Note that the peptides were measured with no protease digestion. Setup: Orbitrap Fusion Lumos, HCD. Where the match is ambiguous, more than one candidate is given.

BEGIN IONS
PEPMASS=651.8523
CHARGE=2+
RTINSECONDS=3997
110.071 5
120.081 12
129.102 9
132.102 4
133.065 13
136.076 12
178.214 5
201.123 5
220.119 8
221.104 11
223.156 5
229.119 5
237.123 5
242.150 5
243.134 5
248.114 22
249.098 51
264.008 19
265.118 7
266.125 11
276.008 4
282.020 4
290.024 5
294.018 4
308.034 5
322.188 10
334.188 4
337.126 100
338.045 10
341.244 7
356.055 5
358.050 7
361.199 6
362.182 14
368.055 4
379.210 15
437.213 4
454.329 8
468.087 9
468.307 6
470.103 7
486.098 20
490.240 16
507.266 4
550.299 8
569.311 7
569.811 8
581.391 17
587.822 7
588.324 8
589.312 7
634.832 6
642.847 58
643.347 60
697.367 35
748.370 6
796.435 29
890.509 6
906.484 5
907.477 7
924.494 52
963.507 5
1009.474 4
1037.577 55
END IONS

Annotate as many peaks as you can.
immonium H at 110.071; immonium F at 120.081; int(ID-CO) at 201.123; int(ID) at 229.119; int(IQ) at 242.150; b2-H2O at 248.114; b2-NH3 at 249.098; b2 at 266.125; y2 at 322.188; b3-H2O at 361.199; b3-NH3 at 362.182; b3 at 379.210; y3 at 437.213; b4-NH3 at 490.240; b4 at 507.266; y4 at 550.299; b9 2+ at 569.311; b9 2+ iso1 at 569.811; y9 2+ at 587.822; b5-H2O at 588.324; b5-NH3 at 589.312; prec-H2O 2+ at 642.847; prec-H2O 2+ iso1 at 643.347; y5 at 697.367; y6 at 796.435; y7-H2O at 906.484; y7 at 924.494; b8-H2O at 963.507; y8 at 1037.577

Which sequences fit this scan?
QHIQVFIDRF
Reliability: very strong

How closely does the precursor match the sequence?
The m/z calculates to 651.8513, so the error is +1.5 ppm.

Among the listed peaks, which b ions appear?
b2, b3, b4 and b9.